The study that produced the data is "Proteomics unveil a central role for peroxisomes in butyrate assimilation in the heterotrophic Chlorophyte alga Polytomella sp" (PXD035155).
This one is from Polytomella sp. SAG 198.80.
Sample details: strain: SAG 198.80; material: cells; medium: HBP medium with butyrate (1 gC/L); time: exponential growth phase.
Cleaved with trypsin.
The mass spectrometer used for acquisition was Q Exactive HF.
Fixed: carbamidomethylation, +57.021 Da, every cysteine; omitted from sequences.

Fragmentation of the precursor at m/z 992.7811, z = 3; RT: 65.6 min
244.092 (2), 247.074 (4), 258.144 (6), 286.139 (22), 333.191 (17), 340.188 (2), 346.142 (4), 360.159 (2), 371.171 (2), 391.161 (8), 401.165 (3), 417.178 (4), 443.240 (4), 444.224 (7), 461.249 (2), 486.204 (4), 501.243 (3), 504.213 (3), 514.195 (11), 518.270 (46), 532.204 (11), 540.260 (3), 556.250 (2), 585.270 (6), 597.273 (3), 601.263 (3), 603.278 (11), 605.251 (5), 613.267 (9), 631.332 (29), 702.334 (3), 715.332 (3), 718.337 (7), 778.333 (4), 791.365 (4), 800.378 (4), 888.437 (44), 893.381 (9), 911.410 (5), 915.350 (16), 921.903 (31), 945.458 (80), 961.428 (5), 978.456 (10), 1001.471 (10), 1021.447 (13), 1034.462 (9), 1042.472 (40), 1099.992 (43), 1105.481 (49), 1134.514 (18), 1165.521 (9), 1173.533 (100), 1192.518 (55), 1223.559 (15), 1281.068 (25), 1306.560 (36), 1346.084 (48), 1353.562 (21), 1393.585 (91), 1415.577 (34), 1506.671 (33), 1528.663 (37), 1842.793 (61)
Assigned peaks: none made
Peptide call: no confident match